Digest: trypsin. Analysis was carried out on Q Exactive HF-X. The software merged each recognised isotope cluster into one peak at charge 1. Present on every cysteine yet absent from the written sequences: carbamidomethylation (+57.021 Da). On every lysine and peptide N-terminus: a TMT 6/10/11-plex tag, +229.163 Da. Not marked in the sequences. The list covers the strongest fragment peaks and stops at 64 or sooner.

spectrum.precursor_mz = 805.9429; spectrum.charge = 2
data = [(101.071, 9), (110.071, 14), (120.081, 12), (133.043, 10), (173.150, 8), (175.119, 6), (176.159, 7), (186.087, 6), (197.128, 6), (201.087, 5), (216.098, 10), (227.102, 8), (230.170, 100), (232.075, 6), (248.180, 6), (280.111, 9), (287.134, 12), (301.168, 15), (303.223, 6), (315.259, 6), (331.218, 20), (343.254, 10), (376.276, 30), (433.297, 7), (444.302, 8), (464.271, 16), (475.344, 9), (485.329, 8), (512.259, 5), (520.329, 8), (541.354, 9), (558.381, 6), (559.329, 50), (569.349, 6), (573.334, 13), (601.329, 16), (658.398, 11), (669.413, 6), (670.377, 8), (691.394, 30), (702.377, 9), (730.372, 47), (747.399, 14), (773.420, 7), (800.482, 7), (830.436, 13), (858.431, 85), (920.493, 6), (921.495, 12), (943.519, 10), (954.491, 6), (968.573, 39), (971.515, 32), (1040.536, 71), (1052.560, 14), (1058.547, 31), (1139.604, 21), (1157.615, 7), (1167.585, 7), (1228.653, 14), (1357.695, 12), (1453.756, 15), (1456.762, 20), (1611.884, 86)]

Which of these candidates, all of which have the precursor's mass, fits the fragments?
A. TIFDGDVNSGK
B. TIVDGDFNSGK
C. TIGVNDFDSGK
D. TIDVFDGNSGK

(D)

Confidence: 99%
Matched peaks: imm F 120.081, cleaved tag 230.170, a1 303.223, b1 331.218, y1 376.276, y2 433.297, b2 444.302, y3 520.329, b3 559.329, b4 658.398, y5 691.394, b6 920.493, y8 1052.560, y9 1167.585